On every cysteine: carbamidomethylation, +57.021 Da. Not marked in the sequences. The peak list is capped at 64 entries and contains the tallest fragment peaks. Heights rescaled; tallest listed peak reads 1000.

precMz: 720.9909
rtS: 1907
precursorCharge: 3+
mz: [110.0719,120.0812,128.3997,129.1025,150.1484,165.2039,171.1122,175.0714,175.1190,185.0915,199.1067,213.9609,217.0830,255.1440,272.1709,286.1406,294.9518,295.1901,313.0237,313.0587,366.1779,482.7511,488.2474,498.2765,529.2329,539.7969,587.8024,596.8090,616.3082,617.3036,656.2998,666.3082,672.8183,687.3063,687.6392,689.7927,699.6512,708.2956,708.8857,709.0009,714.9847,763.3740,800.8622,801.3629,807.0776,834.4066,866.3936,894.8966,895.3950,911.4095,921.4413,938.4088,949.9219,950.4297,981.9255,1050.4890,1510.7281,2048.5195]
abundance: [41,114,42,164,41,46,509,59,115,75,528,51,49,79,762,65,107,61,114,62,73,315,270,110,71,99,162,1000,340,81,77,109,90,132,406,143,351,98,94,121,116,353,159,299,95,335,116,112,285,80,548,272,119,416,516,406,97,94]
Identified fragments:
ion	m/z
y1	175.1190
y2	272.1709
y4	488.2474
y5	616.3082
y6	763.3740
y7	834.4066
y8	921.4413
y9	1050.4890
y14++	800.8622
y15++	866.3936
y16++	894.8966
y17++	938.4088
y18++	981.9255
y19+++	687.3063
b2	199.1067
b3	286.1406
y2-NH3	255.1440
a2	171.1122
precursor-CH4SO+++	699.6512
precursor-H2O+++	714.9847
int SS	175.0714
int PS	185.0915
int ES	217.0830
Imm-F	120.0812
y14++ isotope	801.3629
Best hit: TPSSGMSSTM[+15.9949]KESAFQSEPR (95%)
Modifications: oxidation on M10
Calculated monoisotopic mass: 2159.9463 Da
Precursor mass error: +2.1 ppm
Share of listed intensity explained: 57%
Bond coverage: 14 of 19
Protein match: E3 ubiquitin-protein ligase UBR4 (UBR4, Q5T4S7)
Position in protein: 1731-1750
Protein's organism: Homo sapiens

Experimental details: Sample source (organism): Homo sapiens. Enzyme: trypsin. The peptide ions were fragmented by HCD.